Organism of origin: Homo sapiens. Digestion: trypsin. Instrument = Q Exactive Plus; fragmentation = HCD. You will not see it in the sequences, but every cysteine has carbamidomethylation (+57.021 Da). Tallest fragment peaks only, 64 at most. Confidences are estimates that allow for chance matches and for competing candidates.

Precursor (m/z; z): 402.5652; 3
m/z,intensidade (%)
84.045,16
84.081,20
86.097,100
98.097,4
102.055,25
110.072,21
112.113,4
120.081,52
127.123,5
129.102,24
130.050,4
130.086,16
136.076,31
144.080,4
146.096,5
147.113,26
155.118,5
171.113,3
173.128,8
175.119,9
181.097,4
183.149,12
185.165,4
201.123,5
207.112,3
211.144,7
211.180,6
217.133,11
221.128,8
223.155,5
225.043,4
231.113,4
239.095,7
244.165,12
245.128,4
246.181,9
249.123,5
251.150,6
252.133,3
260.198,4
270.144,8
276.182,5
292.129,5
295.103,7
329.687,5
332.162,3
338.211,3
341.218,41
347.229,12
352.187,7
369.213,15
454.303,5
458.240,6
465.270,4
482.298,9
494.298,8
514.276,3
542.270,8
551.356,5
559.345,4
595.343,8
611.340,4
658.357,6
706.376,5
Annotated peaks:
| m/z | ion |
|---|---|
| 84.045 | immonium E-H2O |
| 84.081 | immonium K-NH3 |
| 86.097 | immonium L/I |
| 102.055 | immonium E |
| 120.081 | immonium F |
| 127.123 | a(1) |
| 129.102 | y(1)-H2O |
| 130.086 | y(1)-NH3 |
| 147.113 | y(1) |
| 155.118 | b(1) |
| 173.128 | internal TV-CO |
| 201.123 | internal TV |
| 221.128 | internal TF-CO |
| 231.113 | internal TF-H2O |
| 246.181 | y(2) |
| 249.123 | internal TF |
| 252.133 | b(2)-H2O |
| 270.144 | b(2) |
| 341.218 | a(3) |
| 347.229 | y(3) |
| 352.187 | b(3)-NH3 |
| 369.213 | b(3) |
| 454.303 | a(4) |
| 465.270 | b(4)-NH3 |
| 482.298 | b(4) |
| 494.298 | y(4) |
| 595.343 | y(5) |
| 611.340 | b(5) |
| 706.376 | y(6)-H2O |
Suggested sequence: (+26.02)-KDVLETFTVK
Match confidence: high
Alternative assignments: nothing close
Mods: an acetaldehyde adduct on the N-terminus; Calculated monoisotopic mass: 1204.6703 Da; Error: +2.8 ppm; Backbone bonds with an ion: 9 of 9; From protein: CD9 antigen (CD9, P21926); Residues: 170-179; Species: Homo sapiens; Stretches of unproven order: none